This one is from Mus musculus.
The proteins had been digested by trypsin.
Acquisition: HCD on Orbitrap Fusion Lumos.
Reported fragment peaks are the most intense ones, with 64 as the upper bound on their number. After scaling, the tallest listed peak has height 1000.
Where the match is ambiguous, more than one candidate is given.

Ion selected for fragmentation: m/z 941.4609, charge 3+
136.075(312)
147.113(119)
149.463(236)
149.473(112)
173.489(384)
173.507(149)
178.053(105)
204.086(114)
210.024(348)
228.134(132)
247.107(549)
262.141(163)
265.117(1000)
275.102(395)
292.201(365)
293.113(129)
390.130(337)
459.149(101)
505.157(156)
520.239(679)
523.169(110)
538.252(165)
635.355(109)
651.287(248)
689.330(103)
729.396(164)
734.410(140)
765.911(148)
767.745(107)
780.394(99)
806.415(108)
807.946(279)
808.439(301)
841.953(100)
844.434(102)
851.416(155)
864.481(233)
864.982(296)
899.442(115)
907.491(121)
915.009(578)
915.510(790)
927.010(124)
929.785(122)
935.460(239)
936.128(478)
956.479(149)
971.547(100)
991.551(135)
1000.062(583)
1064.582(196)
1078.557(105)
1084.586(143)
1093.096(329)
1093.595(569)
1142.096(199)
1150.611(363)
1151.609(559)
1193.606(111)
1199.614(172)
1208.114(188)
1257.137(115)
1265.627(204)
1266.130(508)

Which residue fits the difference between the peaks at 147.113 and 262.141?
The distance between the peaks is 115.028, which fits the residue mass of aspartate (D), 115.027.

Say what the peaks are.
a2 265.117
y15^2 M+1 915.510
y4-H2O 520.239
y17^2 1000.062
y15^2 915.009
y19^2 M+1 1093.595
y22^2 M+1 1266.130
b2-H2O 275.102
y20^2 1150.611
b3-H2O 390.130
y19^2 1093.096
immonium Y 136.075
y14^2 M+1 864.982
y13^2 807.946
p-H2O^3 935.460
y14^2 864.481
y22^2 1265.627
y20-NH3^2 1142.096
y18^2 1064.582
y21^2 1208.114
y21-NH3^2 1199.614
y4 538.252
y2 262.141
b4-H2O 505.157
y7 851.416
y19-NH3^2 1084.586
y12^2 734.410
y17-NH3^2 991.551
b2 293.113
y1 147.113
y22-NH3^2 1257.137
b4 523.169
y16^2 971.547
y6 780.394

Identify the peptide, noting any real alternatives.
1. EYDDN(deam)GEGITIFRPLHLANKFEDK | 98%